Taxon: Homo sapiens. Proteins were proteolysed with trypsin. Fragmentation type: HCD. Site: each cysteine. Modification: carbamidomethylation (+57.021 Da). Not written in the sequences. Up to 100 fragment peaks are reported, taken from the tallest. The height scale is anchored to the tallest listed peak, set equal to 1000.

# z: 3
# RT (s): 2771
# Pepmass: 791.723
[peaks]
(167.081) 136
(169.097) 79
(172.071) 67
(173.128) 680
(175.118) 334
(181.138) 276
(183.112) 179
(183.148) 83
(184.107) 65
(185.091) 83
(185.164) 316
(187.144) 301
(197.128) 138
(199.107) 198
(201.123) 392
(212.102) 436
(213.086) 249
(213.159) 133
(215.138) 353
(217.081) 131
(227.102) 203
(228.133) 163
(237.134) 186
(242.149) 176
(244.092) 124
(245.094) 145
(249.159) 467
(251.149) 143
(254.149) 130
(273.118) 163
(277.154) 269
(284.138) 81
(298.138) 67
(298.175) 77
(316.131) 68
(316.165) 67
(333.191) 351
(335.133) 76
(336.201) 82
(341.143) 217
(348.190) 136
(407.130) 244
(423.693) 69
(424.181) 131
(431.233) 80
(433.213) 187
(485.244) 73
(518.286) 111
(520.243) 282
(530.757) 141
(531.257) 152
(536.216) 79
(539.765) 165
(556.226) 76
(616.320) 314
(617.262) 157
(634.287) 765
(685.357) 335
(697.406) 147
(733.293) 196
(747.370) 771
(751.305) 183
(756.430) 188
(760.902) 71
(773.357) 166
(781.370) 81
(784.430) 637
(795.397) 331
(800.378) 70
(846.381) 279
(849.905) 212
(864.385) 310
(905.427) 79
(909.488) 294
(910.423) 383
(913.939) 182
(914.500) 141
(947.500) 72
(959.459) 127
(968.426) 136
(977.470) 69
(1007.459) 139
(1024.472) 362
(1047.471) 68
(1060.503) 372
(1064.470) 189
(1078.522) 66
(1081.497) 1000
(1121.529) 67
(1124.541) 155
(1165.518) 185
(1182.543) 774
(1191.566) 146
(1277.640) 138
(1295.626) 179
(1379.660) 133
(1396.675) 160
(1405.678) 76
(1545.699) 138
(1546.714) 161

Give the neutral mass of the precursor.
M = (m/z − 1.00728) × 3 = 2372.147 Da.

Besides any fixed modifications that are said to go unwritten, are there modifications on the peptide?
Yes, modified as follows: oxidation on M4.

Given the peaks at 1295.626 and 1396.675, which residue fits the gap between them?
The two peaks differ by 101.049; this matches threonine (T), residue mass 101.048.

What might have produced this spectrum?
YGPM[Oxidation]AGGTLLTLTGNYLNSGNSR
How sure: 99%

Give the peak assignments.
175.118,y1
273.118,int. TGN
316.131,int. PM[Oxidation]A
335.133,int. GNY
433.213,y4
520.243,y5
536.216,b5
617.262,y6-NH3
634.287,y6
733.293,b8-H2O
747.370,y7
751.305,b8
846.381,b9-H2O
864.385,b9
910.423,y8
959.459,b10-H2O
977.470,b10
1024.472,y9
1060.503,b11-H2O
1064.470,y10-NH3
1078.522,b11
1081.497,y10
1165.518,y11-NH3
1182.543,y11
1295.626,y12
1379.660,y13-NH3
1396.675,y13

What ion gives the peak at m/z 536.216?
It is b5 at m/z 536.216: the first 5 residues (YGPMA), charge 1+.

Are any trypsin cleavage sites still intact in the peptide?
No.

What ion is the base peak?
The ion observed at m/z 1081.497 is y10. It represents the last 10 residues (GNYLNSGNSR), charge 1+.

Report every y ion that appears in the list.
y1, y4, y5, y6, y7, y8, y9, y10, y11, y12 and y13.